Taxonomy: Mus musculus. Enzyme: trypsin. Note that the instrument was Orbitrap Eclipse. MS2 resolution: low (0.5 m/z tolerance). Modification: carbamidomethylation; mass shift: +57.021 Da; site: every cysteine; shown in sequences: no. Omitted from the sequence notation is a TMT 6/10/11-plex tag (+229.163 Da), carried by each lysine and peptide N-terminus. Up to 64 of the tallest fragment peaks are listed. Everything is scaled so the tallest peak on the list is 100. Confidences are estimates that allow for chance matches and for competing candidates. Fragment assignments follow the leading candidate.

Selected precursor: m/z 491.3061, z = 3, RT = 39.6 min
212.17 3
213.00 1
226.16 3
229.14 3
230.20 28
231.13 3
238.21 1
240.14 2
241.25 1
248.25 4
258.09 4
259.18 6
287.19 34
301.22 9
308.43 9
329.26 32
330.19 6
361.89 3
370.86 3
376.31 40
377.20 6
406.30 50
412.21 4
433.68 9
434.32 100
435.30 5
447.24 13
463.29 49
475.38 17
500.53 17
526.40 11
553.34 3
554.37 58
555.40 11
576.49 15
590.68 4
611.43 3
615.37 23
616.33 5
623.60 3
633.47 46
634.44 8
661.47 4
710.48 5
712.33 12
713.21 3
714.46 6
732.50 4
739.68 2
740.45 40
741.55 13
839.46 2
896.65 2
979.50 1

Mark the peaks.
y1+ (376.31), y2+ (475.38), y3+ (576.49), y4+ (633.47), y5+ (732.50), b1+ (329.26), b4+ (554.37), b5+ (740.45), b5++ (370.86), b6+ (839.46), y4-H2O+ (615.37), y5-H2O+ (714.46), b5-H2O++ (361.89), a1+ (301.22), a4+ (526.40), y1+ 13C (377.20), b4+ 13C (555.40), y4-H2O+ 13C (616.33), y4+ 13C (634.44), b5+ 13C (741.55)

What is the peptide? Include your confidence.
VPGAWVGTVK
How sure: 0.99

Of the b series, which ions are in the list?
b1, b4, b5 and b6.

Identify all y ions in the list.
y1, y2, y3, y4 and y5.